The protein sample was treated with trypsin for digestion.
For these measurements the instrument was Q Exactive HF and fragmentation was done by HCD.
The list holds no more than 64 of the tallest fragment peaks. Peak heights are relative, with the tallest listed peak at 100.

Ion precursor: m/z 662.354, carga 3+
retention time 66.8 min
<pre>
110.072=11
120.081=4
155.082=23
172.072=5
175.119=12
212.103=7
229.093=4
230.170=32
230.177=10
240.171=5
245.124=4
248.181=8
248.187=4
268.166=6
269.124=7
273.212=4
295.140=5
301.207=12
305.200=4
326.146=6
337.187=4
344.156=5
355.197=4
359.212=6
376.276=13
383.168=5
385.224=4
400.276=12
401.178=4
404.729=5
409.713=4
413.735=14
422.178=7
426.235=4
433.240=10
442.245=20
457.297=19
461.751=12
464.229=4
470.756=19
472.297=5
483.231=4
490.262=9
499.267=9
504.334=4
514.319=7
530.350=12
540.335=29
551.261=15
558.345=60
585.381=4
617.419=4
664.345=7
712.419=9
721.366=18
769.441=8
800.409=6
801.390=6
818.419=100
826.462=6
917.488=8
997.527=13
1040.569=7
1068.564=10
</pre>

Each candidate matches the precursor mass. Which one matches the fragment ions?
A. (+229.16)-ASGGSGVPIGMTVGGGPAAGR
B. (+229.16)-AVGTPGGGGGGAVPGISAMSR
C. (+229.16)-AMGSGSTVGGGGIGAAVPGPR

Select B ((+229.16)-AVGTPGGGGGGAVPGISAMSR).

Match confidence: 0.99
Peak identities: 155.082 [internal-PG], 172.072 [internal-GGG], 175.119 [y_1], 212.103 [internal-PGG], 229.093 [internal-GGGG], 230.170 [tag ion], 245.124 [y_2-NH3], 268.166 [internal-AVP], 269.124 [internal-PGGG], 273.212 [a_1], 301.207 [b_1], 326.146 [internal-PGGGG], 355.197 [internal-VGTP], 383.168 [internal-PGGGGG], 400.276 [b_2], 409.713 [y_8++], 426.235 [internal-PGISA], 457.297 [b_3], 464.229 [y_4], 530.350 [a_4], 540.335 [b_4-H2O], 551.261 [y_5], 558.345 [b_4], 664.345 [y_6], 712.419 [b_6], 721.366 [y_7], 769.441 [b_7], 800.409 [y_8-H2O], 801.390 [y_8-NH3], 818.419 [y_8], 826.462 [b_8], 917.488 [y_9], 997.527 [b_11], 1040.569 [a_12], 1068.564 [b_12]